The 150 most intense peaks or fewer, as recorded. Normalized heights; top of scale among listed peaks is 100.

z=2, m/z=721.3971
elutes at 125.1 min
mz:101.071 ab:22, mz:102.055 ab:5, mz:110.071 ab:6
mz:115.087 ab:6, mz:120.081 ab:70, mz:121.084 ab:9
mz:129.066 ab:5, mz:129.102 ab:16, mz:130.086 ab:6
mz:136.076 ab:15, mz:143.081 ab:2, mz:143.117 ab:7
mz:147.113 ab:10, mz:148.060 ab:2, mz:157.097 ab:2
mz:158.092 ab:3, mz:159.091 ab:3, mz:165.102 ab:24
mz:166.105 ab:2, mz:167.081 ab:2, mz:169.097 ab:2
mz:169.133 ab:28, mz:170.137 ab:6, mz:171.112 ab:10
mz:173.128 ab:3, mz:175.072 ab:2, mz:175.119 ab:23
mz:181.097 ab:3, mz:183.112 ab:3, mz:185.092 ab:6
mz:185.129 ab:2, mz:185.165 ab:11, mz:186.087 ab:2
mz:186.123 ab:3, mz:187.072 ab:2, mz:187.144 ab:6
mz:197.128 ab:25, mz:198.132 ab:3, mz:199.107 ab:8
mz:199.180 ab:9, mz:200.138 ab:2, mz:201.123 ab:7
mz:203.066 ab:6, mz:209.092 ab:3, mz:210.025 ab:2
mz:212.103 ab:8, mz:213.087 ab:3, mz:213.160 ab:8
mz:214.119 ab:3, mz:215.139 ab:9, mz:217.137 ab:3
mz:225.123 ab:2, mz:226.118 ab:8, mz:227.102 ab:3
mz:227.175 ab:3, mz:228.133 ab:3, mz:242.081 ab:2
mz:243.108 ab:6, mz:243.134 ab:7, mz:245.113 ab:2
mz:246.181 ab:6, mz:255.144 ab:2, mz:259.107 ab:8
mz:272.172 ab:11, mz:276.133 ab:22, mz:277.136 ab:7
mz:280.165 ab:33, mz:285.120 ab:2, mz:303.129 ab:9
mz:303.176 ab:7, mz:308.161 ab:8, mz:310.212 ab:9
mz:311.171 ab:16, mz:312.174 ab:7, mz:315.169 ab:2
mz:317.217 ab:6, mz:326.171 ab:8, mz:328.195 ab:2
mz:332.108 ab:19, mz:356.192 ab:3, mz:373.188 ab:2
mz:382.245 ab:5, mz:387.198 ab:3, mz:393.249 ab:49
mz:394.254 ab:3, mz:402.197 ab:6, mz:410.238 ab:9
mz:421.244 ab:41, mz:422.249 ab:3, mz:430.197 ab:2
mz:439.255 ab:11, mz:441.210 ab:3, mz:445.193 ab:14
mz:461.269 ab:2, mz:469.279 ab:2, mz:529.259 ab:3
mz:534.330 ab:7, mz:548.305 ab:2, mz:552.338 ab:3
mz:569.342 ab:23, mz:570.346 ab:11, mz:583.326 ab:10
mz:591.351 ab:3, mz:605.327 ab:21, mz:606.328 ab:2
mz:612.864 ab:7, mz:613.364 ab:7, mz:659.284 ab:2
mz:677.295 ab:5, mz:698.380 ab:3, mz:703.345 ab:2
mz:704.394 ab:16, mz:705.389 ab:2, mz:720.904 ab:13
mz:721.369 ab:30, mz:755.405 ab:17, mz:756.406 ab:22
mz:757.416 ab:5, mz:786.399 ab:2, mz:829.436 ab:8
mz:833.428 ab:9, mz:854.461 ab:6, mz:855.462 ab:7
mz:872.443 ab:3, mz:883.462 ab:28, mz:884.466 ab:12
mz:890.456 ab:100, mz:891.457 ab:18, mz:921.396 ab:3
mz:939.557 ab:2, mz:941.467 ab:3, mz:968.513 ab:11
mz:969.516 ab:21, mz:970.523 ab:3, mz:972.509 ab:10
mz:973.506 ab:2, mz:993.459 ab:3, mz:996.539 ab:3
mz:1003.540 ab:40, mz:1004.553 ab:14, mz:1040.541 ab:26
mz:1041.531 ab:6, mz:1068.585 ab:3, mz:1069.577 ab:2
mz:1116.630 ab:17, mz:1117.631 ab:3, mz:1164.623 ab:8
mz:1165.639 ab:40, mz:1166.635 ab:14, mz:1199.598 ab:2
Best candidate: EPVLLGEVGSGSAVK [secure]
Modifications: none; Formula: C63H108N16O22; Theoretical neutral mass: 1440.7824 Da; Matched intensity: 27%; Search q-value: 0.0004; Neutral mass: 1440.780 Da; Order not shown by the fragments: E1-P2, G11-S12
Labelled peaks:
a1 102.06
y1-H2O 129.10
y1-NH3 130.09
y1 147.11
a2 199.11
b2-H2O 209.09
b2 227.10
y2 246.18
int. SGSA 303.13
b3-H2O 308.16
int. PVL 310.21
y3 317.22
b3 326.17
b4-H2O 421.24
b4-H2O iso1 422.25
b4 439.26
y5 461.27
b5-H2O 534.33
y6 548.31
b5 552.34
b6-H2O 591.35
y7 605.33
y7 iso1 606.33
y8 704.39
y9 833.43
y10-H2O 872.44
y10 890.46
y10 iso1 891.46
y11 1003.54
y12 1116.63
y12 iso1 1117.63

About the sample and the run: The sample was taken from Phormidium sp. OSCR. The sample: material: cell pellet; treatment: 13C-bicarbonate (2% 13C); setting: stirred photobioreactor, 16:8 h light:dark. For digestion, trypsin was used. Fragmentation was carried out by HCD, with Q Exactive as the instrument.